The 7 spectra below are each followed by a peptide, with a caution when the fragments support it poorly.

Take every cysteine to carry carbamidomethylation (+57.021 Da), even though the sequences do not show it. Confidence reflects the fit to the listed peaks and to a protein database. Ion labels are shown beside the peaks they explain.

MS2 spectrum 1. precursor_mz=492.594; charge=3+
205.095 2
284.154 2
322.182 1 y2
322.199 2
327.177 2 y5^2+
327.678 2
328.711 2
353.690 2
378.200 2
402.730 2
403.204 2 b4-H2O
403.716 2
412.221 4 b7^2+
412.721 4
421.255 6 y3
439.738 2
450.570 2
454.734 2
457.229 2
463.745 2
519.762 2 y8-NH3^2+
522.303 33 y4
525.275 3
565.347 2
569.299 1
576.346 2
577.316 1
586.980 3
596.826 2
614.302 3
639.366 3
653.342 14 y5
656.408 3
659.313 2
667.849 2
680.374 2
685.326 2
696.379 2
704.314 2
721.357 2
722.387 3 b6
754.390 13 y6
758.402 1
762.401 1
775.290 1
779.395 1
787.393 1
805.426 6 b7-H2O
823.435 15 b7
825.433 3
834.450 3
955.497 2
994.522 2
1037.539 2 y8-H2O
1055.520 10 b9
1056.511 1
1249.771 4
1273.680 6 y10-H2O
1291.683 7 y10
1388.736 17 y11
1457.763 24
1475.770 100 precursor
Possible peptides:
  SPVHSK[hydroxyisobutyryl]TMTVFR (0.90)
Theoretical neutral mass: 1474.7602 Da
Bond coverage: 7 of 11
Order not fixed by the main ion series: V3-K6, F11-R12

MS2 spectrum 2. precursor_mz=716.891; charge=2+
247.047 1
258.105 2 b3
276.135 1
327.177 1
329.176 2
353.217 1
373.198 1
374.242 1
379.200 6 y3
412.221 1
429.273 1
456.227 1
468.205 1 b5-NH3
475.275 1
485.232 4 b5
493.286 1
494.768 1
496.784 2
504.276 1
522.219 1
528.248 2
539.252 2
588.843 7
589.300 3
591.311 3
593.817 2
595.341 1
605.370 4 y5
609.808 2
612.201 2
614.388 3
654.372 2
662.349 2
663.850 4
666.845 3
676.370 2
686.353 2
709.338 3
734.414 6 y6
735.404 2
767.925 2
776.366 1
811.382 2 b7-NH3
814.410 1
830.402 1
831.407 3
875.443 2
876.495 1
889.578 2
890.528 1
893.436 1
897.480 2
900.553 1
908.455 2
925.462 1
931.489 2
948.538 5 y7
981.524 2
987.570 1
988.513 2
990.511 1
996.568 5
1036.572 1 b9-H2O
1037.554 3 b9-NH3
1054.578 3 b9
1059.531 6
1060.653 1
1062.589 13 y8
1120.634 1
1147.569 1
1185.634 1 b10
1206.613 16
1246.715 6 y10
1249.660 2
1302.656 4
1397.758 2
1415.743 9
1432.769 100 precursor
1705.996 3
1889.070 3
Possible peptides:
  ADALNK[hydroxyisobutyryl]ELLMTK (0.90)
Theoretical neutral mass: 1431.7643 Da
Bond coverage: 8 of 11
Order not fixed by the main ion series: A1-D2, T11-K12

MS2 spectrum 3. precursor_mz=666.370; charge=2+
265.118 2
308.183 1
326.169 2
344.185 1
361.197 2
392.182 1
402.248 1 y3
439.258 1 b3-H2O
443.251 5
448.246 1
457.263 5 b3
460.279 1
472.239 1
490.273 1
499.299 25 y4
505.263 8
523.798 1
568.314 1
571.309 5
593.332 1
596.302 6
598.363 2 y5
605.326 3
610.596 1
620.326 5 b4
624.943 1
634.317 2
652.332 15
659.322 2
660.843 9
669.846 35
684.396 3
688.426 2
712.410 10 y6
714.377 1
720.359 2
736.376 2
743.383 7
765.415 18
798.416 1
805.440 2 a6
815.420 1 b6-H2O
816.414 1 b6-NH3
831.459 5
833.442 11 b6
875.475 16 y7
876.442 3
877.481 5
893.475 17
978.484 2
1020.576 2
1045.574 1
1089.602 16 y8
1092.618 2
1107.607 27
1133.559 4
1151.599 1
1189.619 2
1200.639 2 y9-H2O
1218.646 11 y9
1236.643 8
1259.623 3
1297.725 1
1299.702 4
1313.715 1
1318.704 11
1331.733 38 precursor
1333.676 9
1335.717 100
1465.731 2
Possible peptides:
  IEK[hydroxyisobutyryl]YNVPLNR (0.90)
Theoretical neutral mass: 1330.7245 Da
Bond coverage: 7 of 9
Order not fixed by the main ion series: L8-R10

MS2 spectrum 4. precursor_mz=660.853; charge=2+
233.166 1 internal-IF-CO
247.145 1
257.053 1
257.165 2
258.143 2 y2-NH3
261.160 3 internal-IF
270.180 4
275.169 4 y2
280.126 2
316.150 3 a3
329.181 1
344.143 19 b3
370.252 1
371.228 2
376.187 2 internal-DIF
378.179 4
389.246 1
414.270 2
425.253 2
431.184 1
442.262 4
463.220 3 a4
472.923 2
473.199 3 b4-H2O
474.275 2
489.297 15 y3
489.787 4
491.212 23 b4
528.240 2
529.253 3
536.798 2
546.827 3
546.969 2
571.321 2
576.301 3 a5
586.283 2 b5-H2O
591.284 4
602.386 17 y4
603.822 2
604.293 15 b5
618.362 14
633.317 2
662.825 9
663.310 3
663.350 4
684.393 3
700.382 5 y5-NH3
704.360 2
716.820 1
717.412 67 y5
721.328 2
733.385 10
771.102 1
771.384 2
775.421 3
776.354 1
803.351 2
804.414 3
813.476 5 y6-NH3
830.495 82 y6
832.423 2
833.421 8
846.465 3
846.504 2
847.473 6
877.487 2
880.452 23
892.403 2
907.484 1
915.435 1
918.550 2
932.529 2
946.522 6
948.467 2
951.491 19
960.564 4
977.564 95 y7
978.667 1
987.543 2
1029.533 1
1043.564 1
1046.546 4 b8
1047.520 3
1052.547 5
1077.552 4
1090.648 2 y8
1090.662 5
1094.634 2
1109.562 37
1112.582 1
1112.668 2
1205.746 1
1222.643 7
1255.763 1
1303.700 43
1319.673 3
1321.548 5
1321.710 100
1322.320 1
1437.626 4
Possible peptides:
  DDIFLDLK[hydroxyisobutyryl]QK (0.90)
Theoretical neutral mass: 1319.6973 Da
Bond coverage: 7 of 9
Order not fixed by the main ion series: Q9-K10

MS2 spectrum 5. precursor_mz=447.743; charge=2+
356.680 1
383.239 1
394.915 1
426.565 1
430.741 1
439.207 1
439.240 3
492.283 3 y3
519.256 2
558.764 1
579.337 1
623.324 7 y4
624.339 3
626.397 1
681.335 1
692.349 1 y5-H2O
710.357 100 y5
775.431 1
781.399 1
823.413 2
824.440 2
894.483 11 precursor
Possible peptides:
  AISMMK[hydroxyisobutyryl]K (0.70)
  AISMMKK[hydroxyisobutyryl] (0.20)
The doubt is over which residue is modified.

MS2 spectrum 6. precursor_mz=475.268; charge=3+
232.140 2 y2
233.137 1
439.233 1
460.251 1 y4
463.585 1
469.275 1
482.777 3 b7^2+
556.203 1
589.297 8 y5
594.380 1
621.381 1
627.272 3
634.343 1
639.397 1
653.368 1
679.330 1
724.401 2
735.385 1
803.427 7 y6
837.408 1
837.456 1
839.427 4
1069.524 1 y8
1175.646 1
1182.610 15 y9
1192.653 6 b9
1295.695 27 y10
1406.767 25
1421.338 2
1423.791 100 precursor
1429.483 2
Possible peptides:
  KLLEHK[hydroxyisobutyryl]EIDGR (0.90)
Theoretical neutral mass: 1422.7831 Da
Bond coverage: 7 of 10
Order not fixed by the main ion series: E4-H5, I8-D9, G10-R11

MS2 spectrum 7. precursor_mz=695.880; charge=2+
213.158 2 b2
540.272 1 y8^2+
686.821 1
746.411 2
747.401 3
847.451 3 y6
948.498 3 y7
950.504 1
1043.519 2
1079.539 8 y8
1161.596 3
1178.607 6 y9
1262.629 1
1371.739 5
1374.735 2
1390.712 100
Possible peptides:
  VIVMTTK[hydroxyisobutyryl]EVER (0.85)
  another sequence or form (0.15)
Theoretical neutral mass: 1389.7538 Da
Bond coverage: 4 of 10
Order not fixed by the main ion series: V1-I2, T6-R11

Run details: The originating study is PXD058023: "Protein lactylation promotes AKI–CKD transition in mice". Taxon: Mus musculus. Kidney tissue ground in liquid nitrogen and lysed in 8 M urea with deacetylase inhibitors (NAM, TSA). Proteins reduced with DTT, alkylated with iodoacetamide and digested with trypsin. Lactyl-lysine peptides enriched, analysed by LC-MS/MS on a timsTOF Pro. Proteins were cut into peptides with trypsin. Spectrometer: timsTOF Pro. Note that fragments of known charge are reported as if singly charged.